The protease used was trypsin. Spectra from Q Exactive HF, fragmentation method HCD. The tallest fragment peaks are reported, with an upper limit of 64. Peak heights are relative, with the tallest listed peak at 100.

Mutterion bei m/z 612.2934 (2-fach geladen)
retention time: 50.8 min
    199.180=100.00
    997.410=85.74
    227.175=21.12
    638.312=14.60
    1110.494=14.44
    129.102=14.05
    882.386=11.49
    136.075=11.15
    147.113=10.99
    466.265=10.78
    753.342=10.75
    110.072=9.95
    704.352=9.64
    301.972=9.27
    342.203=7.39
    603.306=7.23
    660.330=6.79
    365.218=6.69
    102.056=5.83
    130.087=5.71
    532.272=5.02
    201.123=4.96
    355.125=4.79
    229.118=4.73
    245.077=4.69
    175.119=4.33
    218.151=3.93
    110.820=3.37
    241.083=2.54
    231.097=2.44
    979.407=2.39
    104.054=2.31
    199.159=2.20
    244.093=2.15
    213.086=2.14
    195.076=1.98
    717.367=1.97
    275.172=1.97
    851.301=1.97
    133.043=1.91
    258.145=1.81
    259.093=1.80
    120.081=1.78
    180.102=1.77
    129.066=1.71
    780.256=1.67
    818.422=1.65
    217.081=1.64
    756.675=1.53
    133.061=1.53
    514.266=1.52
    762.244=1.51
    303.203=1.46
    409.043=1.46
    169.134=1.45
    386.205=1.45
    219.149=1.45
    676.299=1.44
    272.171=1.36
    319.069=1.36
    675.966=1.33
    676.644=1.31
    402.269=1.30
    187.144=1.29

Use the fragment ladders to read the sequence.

The 2+ precursor ion, m/z 612.2934, has neutral mass 1222.572 Da.

y fragments, read from the C-terminus, starting with one water and one proton (19.018):
y1 147.113: +128.095 = K
y2 218.151: +71.038 = A
y3 365.218: +147.067 = F
y4 466.265: +101.047 = T
y6 638.312: +172.047 = maybe D + G; order not shown
y7 753.342: +115.030 = D
y8 882.386: +129.044 = E
y9 997.410: +115.024 = D
y10 1110.494: +113.084 = L/I
From the last y ion to the intact peptide (MH+): 113.09 = L/I

b ladder from the N-terminus, baseline proton = 1.007:
b2 227.175: +226.168 = perhaps L/I + L/I
b3 342.203: +115.028 = D

These steps get as far as LLDED[gap 172.047]TFAK, leaving the gaps open. Each L may be isoleucine.

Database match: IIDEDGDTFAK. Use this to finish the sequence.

GD accounts for the 172.047 gap (calc. 172.048).
Its calculated mass is 1222.572 Da, and the precursor gives 1222.572.

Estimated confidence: almost certain
Assignments: E immonium = 102.056; F immonium = 120.081; y(1)-H2O = 129.102; y(1)-NH3 = 130.087; y(1) = 147.113; a(2) = 199.180; y(2)-NH3 = 201.123; int(DT) = 217.081; y(2) = 218.151; b(2) = 227.175; int(ID) = 229.118; int(DE) = 245.077; b(3) = 342.203; y(3) = 365.218; y(4) = 466.265; y(6) = 638.312; y(7) = 753.342; y(8) = 882.386; y(9)-H2O = 979.407; y(9) = 997.410; y(10) = 1110.494